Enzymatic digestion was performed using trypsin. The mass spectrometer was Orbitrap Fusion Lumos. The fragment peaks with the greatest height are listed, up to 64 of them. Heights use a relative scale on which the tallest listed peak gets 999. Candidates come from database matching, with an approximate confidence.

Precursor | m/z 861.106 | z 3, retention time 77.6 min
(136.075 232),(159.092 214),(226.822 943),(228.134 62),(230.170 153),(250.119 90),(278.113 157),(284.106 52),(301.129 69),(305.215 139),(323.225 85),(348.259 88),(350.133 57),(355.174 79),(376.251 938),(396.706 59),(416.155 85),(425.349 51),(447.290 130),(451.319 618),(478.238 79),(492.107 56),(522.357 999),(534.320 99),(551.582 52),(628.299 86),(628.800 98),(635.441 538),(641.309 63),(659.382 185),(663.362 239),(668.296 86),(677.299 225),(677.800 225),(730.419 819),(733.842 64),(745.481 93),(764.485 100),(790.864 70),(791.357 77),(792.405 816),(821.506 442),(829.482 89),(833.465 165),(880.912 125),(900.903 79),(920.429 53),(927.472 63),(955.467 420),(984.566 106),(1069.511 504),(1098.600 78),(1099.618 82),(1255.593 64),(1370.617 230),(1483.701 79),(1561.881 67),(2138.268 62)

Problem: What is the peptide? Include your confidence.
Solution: [+304.2071]-AASEEYNWDLNYGEIAK[+304.2071]
Reliability: 0.99

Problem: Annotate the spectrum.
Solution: 451.319 is y1, 522.357 is y2, 635.441 is y3, 764.485 is y4, 821.506 is y5, 984.566 is y6, 376.251 is b1, 447.290 is b2, 534.320 is b3, 663.362 is b4, 792.405 is b5, 955.467 is b6, 1069.511 is b7, 1255.593 is b8, 1370.617 is b9, 1483.701 is b10, 348.259 is a1, 927.472 is a6, 228.134 is int. LN, 250.119 is int. YN-CO, 278.113 is int. YN, 301.129 is int. NW, 350.133 is int. YGE, 416.155 is int. NWD, 136.075 is imm(Y), 159.092 is imm(W), 305.215 is intact tag

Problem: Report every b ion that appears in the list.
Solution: b1, b2, b3, b4, b5, b6, b7, b8, b9 and b10.

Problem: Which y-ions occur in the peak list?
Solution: y1, y2, y3, y4, y5 and y6.

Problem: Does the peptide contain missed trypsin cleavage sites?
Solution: Zero missed sites.